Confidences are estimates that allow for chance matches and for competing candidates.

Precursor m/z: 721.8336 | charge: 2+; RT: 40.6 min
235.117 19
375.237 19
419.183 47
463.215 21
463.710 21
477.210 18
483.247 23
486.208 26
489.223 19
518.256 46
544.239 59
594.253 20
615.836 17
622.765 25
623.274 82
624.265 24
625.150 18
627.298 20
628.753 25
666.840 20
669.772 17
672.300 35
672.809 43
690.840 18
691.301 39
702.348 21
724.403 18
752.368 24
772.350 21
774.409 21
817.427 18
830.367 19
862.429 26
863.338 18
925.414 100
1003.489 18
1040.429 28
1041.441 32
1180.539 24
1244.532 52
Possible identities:
1. VVGFDPHFSYM[Oxidation]K	0.99
Modifications: oxidation on M11
Elemental formula: C68H95N15O18S
Precursor error: -12.0 ppm
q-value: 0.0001
Stretches of unproven order: P6-H7, S9-K12
Annotated peaks: 544.239 (y(4)); 691.301 (y(5)); 925.414 (y(7)); 463.215 (y(7)²⁺); 1040.429 (y(8)); 594.253 (y(9)²⁺); 1244.532 (y(10)); 622.765 (y(10)²⁺); 672.300 (y(11)²⁺); 518.256 (b(5)); 752.368 (b(7)); 1041.441 (y(8) 13C)

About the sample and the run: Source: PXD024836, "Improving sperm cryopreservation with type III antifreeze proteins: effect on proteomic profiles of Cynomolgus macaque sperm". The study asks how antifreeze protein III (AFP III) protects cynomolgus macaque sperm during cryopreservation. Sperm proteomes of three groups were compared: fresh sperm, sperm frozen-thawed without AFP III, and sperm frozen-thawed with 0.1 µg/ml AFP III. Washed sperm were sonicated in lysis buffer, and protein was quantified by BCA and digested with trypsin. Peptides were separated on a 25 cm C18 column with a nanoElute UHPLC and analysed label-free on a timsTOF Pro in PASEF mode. The sample: organism: Macaca fascicularis; material: sperm. Digestion enzyme: trypsin. Instrument for these spectra: timsTOF Pro.